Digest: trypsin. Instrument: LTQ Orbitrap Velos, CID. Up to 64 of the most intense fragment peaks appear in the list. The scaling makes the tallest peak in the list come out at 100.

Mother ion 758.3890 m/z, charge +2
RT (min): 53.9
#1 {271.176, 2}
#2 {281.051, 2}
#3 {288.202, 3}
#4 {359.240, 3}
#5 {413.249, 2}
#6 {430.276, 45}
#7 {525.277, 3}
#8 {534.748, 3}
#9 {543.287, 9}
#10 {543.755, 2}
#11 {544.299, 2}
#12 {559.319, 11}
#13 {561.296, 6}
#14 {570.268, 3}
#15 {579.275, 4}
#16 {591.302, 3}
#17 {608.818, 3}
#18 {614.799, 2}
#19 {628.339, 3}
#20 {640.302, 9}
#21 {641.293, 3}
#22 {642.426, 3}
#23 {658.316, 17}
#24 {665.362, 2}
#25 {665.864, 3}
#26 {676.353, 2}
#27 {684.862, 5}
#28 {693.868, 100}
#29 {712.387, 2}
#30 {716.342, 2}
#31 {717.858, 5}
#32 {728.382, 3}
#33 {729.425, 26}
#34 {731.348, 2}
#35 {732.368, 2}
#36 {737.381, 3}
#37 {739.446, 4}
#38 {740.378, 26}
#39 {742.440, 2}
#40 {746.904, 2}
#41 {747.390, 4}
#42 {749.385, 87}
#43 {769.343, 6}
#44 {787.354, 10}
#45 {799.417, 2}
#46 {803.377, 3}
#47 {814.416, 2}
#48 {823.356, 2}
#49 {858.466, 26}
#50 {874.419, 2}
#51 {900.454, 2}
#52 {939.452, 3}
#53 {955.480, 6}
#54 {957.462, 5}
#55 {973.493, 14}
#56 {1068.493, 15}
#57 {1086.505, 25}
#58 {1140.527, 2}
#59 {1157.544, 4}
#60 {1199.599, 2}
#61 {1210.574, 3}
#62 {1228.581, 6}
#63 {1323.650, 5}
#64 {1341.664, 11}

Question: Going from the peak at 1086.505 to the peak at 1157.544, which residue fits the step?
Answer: The residue matching the gap of 71.039 is alanine (A), residue mass 71.037.

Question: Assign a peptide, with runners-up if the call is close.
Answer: {"EGLSRDEAVEAALR": 0.99}

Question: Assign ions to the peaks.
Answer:
- y(2)-NH3, 271.176
- y(2), 288.202
- y(3), 359.240
- y(4)-NH3, 413.249
- y(4), 430.276
- b(5)-H2O, 525.277
- b(10)-H2O++, 534.748
- b(5), 543.287
- b(10)++, 543.755
- y(5), 559.319
- b(11)-H2O++, 570.268
- b(11)++, 579.275
- y(11)++, 608.818
- b(12)++, 614.799
- b(6)-H2O, 640.302
- b(6)-NH3, 641.293
- b(6), 658.316
- y(12)++, 665.362
- y(12)++ isotope, 665.864
- y(13)-H2O++, 684.862
- y(13)++, 693.868
- y(7), 729.425
- precursor-H2O++, 749.385
- b(7)-H2O, 769.343
- b(7), 787.354
- y(8), 858.466
- b(9)-H2O, 939.452
- y(9)-H2O, 955.480
- b(9), 957.462
- y(9), 973.493
- b(10)-H2O, 1068.493
- b(10), 1086.505
- b(11), 1157.544
- y(11)-NH3, 1199.599
- b(12)-H2O, 1210.574
- b(12), 1228.581
- b(13)-H2O, 1323.650
- b(13), 1341.664

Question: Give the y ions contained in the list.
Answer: y2, y3, y4, y5, y7, y8, y9, y11, y12 and y13.